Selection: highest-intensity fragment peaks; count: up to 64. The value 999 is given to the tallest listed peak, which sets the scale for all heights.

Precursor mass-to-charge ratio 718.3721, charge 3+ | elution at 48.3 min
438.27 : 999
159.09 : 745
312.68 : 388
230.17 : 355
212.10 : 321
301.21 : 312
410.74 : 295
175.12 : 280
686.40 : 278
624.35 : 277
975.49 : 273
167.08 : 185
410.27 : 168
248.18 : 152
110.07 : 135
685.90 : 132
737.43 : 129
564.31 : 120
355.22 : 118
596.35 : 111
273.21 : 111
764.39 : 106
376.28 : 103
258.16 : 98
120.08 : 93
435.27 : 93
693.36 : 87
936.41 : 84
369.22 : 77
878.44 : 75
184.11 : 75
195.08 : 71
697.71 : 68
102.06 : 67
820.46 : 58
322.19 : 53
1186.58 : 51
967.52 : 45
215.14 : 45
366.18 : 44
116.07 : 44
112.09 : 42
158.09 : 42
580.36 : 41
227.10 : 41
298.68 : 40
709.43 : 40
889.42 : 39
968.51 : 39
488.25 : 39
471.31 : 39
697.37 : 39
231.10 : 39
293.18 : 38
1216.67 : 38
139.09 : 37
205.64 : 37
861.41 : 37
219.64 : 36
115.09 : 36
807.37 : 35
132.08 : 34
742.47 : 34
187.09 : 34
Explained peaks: [(102.06, "immonium E"), (110.07, "immonium H"), (112.09, "immonium R-NH3"), (120.08, "immonium F"), (158.09, "y1-NH3"), (159.09, "immonium W"), (175.12, "y1"), (184.11, "internal-PN-CO"), (212.10, "internal-PN"), (215.14, "internal-LT"), (219.64, "b2++"), (227.10, "internal-EP"), (230.17, "tag ion"), (231.10, "internal-TE"), (273.21, "a1"), (301.21, "b1"), (312.68, "b3++"), (322.19, "y2"), (369.22, "b4++"), (410.27, "a2"), (410.74, "b5-H2O++"), (435.27, "y3"), (438.27, "b2"), (488.25, "y8++"), (564.31, "y4"), (596.35, "a3"), (624.35, "b3"), (693.36, "y5"), (709.43, "a4"), (737.43, "b4"), (764.39, "y6"), (820.46, "b5-H2O"), (861.41, "y7-NH3"), (878.44, "y7"), (967.52, "b6"), (975.49, "y8"), (1186.58, "y10")]
Proposed peptide: [TMT6plex]-AHWLTEPNPNAEELFR
How sure: high
Close rivals: none close
Formula: C95[13C]4H146N25[15N]O28; Calculated mass: 2152.0904 Da; Matched intensity: 76%; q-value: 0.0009; Source protein: Ryanodine receptor 1 (Ryr1, E9PZQ0); Location: 3422-3437; Organism: Mus musculus; Residues whose order the peaks leave open: T5-E6, P7-N8

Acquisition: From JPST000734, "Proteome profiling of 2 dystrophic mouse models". The sample is from Mus musculus. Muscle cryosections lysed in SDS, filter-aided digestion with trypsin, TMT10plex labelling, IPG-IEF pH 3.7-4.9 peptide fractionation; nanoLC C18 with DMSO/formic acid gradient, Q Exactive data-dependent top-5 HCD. Sample details: strain: C57BL/6 background; material: tibialis anterior muscle; health: mixed: healthy and Duchenne muscular dystrophy models; multiplexed genotypes: wild type, mdx, mdx52 (3 mice each); fraction: IEF fraction 72. Proteolytic enzyme: trypsin. Mass spectrometer: Q Exactive. Fragmentation method: HCD.